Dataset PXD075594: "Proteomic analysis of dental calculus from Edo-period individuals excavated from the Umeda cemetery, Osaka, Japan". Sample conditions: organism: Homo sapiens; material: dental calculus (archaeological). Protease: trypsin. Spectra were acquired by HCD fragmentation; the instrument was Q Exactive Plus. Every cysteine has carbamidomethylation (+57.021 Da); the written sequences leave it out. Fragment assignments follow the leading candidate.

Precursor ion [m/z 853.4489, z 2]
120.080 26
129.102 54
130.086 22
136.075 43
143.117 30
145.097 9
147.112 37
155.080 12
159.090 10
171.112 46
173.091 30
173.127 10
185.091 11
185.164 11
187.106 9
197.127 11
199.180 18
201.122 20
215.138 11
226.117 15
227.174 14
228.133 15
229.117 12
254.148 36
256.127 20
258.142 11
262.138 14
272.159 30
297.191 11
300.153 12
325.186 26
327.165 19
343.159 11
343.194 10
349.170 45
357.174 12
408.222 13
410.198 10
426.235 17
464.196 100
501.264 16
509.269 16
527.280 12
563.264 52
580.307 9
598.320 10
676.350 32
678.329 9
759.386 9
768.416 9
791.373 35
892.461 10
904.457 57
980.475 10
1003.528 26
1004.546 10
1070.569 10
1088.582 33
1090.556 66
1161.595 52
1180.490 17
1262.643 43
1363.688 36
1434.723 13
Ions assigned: 147.11 -> y1 +K, 262.14 -> y2 +D, 349.17 -> y3 +S, 464.20 -> y4 +N(+0.98), 563.26 -> y5 +V, 676.35 -> y6 +I, 791.37 -> y7 +D, 904.46 -> y8 +L, 1003.53 -> y9 +V, 1090.56 -> y10 +S, 1161.60 -> y11 +A, 1262.64 -> y12 +T, 1363.69 -> y13 +T, 1434.72 -> y14 +A, 171.11 -> b2 +VA, 272.16 -> b3 +T, 343.19 -> b4 +A, 129.10 -> y1-H2O, 130.09 -> y1-NH3, 759.39 -> y15-H2O^2+, 254.15 -> b3-H2O, 325.19 -> b4-H2O, 426.24 -> b5-H2O, 527.28 -> b6-H2O, 598.32 -> b7-H2O, 143.12 -> a2, 145.10 -> internal-AT-CO, 155.08 -> internal-AT-H2O, 173.09 -> internal-AT, 187.11 -> internal-SV, 201.12 -> internal-LD-CO, 229.12 -> internal-LD, 258.14 -> internal-ASV
Interpretation: VATATTASVLDIVN(+0.98)SDK, secure
Formula: C72H124N18O29 | Precursor error: +3.0 ppm | Matched intensity: 69% | Neutral mass: 1704.883 Da | Residues the ladder does not order: V1-A2